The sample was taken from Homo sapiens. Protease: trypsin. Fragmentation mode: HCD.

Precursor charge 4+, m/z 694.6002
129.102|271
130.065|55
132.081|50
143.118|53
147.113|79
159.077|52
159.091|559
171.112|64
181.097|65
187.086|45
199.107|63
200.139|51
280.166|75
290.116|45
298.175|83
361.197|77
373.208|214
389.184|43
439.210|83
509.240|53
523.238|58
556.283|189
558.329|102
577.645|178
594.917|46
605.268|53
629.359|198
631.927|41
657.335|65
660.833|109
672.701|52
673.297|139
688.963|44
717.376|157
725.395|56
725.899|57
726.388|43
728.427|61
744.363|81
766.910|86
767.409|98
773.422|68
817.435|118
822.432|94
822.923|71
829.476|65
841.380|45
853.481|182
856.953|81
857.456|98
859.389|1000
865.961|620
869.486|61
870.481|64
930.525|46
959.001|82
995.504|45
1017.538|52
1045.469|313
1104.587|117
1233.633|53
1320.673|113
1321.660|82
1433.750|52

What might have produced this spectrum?
RVGAGDTSDWPTVLSESSTTVAGKPEK
Conf.: 0.99

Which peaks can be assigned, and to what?
b9	859.39
y17++	865.96
imm(W)	159.09
b10	1045.47
y1-H2O	129.10
y3	373.21
y6	629.36
b6	556.28
y17+++	577.65
y14++	717.38
y16++	817.44
y11	1104.59
y13	1320.67
y13++	660.83
y5	558.33
y17-NH3++	857.46
y15++ isotope	767.41
y15++	766.91
PTV internal	298.18
y18++	959.00
y17-H2O++	856.95
b8	744.36
y1	147.11
PTV-H2O internal	280.17
PT-H2O internal	181.10
b7	657.34
y8	829.48
VA internal	171.11
PT internal	199.11
y7	728.43
b10++	523.24
VA-CO internal	143.12
y12	1233.63
y14	1433.75
y9	930.53
b9-H2O	841.38

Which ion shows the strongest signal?
m/z 859.389 is labelled b9, which refers to the first 9 residues (RVGAGDTSD), charge 1+.

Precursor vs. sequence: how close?
Theory gives m/z 694.6003; the error is then -0.2 ppm.